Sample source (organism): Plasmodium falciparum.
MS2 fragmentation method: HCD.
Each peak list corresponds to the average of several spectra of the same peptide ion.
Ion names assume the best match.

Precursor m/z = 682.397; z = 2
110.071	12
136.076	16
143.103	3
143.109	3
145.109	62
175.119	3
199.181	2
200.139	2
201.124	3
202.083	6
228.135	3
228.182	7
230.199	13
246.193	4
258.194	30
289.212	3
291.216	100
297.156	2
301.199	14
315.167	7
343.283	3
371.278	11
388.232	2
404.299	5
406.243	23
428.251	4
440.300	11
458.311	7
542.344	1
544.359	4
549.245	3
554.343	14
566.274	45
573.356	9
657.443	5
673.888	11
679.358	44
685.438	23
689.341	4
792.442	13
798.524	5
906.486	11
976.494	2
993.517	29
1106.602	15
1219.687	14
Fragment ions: y1 291.216, y2 406.243, y3 566.274, y4 679.358, y5 792.442, y6 906.486, y7 993.517, y8 1106.602, b1 258.194, b2 371.278, b3 458.311, b5 685.438, b6 798.524, y2-H2O 388.232, y3-NH3 549.245, y7-NH3 976.494, b3-H2O 440.300, b4-H2O 554.343, a1 230.199, a2 343.283, a5 657.443, precursor-NH3++ 673.888, int. NI-CO 200.139, int. IS 201.124, int. SN 202.083, int. NI 228.135, int. ISN-H2O 297.156, int. ISN 315.167, int. ISNI 428.251, whole tag 145.109
Candidate: [iTRAQ4plex]-LISNILC[Carbamidomethyl]DK[iTRAQ4plex] (prob. 0.99)
Modified residues: an iTRAQ 4-plex tag on the N-terminus, carbamidomethylation on C7 and an iTRAQ 4-plex tag on K9
Elemental formula: C54[13C]6H106N14[15N]2O17S
Calculated mass: 1362.7785 Da
Explained intensity: 83%